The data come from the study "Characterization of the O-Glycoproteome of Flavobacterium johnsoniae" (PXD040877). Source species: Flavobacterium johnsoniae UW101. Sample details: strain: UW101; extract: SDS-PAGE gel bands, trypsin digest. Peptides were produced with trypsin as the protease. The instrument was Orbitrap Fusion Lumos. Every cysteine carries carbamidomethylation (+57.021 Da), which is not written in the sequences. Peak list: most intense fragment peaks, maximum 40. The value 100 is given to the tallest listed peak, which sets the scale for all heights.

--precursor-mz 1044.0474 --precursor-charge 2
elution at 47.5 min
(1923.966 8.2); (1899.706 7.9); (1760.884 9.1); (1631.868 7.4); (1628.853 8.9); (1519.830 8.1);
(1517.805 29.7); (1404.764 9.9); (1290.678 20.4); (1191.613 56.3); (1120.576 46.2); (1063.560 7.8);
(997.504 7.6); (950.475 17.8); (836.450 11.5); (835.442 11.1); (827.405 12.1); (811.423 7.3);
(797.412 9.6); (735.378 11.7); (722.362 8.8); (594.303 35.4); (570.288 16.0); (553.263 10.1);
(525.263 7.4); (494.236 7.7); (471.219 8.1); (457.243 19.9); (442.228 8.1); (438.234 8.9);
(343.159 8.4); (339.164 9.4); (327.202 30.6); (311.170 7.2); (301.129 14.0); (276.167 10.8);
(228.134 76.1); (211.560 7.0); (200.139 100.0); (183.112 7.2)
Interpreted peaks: 457.243 = y3 +YFK | 594.303 = y4 +H | 722.362 = y5 +Q | 835.442 = y6 +I | 950.475 = y7 +D | 1063.560 = y8 +I | 1120.576 = y9 +G | 1191.613 = y10 +A | 1290.678 = y11 +V | 1517.805 = y14 +GGL | 1760.884 = y16 +DQ | 228.134 = b2 +NI | 327.202 = b3 +V | 442.228 = b4 +D | 570.288 = b5 +Q | 797.412 = b8 +GGL | 1628.853 = y15-NH3 | 553.263 = b5-NH3 | 1923.966 = b18-NH3 | 200.139 = a2 | 301.129 = internal HY | 343.159 = internal VDQ | 494.236 = internal DIQH | 836.450 = y6 13C
Interpretation: NIVDQGGLVAGIDIQHYFK
Probability correct: 99%
Modified residues: none
Theoretical neutral mass: 2086.0847 Da
Mass error: -2.2 ppm
Matched intensity: 81%
Bonds covered: 13 of 18
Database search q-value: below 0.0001
Order not shown by the fragments: N1-I2, G6-L8, Y17-K19